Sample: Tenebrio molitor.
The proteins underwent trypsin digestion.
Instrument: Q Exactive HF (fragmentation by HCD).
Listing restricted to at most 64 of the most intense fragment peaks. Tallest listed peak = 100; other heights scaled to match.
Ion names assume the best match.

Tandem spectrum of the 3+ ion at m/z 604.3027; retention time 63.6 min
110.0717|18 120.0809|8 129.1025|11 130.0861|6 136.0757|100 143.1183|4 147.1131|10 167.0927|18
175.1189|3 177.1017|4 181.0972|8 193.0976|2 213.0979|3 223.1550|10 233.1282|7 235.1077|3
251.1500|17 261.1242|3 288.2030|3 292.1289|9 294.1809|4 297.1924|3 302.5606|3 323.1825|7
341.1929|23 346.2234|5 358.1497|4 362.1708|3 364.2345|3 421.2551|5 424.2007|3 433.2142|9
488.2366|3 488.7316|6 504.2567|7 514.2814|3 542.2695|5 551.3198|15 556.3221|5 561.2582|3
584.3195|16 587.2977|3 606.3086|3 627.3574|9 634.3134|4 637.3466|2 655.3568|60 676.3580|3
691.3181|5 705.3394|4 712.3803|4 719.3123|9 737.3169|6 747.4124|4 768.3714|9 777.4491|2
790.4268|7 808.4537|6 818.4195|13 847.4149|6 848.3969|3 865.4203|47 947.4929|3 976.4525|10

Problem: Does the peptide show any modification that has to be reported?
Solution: Yes, this peptide has carbamidomethylation on H13.

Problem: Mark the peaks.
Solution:
ion	m/z
y1 +K	147.1131
y2 +H[+57.0215]	341.1929
y3 +Y	504.2567
y5 +YT	768.3714
y6 +P	865.4203
y6++	433.2142
b2 +HL	251.1500
b3 +L	364.2345
b4 +G	421.2551
b5 +Y	584.3195
b6 +A	655.3568
b7 +Y	818.4195
y1-H2O	129.1025
y1-NH3	130.0861
y2-H2O	323.1825
y4-H2O	587.2977
y6-H2O	847.4149
y6-NH3	848.3969
y7-NH3	976.4525
y7-H2O++	488.2366
y7-NH3++	488.7316
b3-H2O	346.2234
b6-H2O	637.3466
a2	223.1550
a5	556.3221
a6	627.3574
a7	790.4268
int. PY-CO	233.1282
int. YA	235.1077
int. PY	261.1242
int. YQ	292.1289
int. YH[+57.0215]	358.1497
int. PYT	362.1708
int. PYTYH[+57.0215]	719.3123
imm. H	110.0717
imm. Y	136.0757

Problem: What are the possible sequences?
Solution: HLLGYAYQPYTYH[+57.0215]K
Certainty: probable